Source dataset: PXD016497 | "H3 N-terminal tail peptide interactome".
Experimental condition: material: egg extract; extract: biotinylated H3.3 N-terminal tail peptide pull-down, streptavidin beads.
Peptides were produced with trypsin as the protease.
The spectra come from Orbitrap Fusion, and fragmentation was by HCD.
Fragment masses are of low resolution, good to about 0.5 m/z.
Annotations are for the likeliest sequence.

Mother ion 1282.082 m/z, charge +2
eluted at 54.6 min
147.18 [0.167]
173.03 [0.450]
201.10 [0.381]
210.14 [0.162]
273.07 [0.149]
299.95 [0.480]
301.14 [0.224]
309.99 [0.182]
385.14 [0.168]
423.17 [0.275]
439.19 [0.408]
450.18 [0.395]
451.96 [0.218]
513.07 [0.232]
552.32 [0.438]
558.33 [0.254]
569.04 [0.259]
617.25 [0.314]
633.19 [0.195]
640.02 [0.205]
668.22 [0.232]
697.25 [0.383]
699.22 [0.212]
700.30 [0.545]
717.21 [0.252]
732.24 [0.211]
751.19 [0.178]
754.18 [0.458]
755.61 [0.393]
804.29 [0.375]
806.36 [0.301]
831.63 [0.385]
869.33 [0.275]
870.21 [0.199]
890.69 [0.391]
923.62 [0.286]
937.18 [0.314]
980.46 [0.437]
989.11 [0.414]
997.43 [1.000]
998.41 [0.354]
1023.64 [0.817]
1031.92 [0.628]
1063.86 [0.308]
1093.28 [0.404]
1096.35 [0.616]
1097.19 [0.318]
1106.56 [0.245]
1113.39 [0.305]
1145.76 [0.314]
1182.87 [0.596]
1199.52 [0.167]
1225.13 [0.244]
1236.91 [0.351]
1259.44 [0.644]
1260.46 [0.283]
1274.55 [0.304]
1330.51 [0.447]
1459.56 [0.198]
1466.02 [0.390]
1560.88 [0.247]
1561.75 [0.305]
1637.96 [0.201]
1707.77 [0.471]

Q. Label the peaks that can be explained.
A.
y9+	997.43
y11+	1259.44
y19++	1031.92
y10+	1096.35
b3+	299.95
y15+	1707.77
y7+	754.18
a2+	173.03
y12+	1330.51
b2+	201.10
y9+ 13C	998.41
y10+ 13C	1097.19
y11+ 13C	1260.46
y8+	869.33
y14+	1560.88
b7-NH3+	668.22
y6+	640.02
y13+	1459.56
y2+	309.99
y1+	147.18

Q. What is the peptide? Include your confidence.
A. TVVSNPSGNFTEAYVQDNGDGTYK
Confidence: 99%
Alternative assignments: -

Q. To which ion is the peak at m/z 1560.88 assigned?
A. It is y14+ at m/z 1560.88: the last 14 residues (TEAYVQDNGDGTYK), charge 1+.

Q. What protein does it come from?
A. Filamin-A isoform X1 (LOC108699999, A0A8J1LP05), residues 1294 to 1317; the same sequence is also encoded elsewhere (other genes: 2).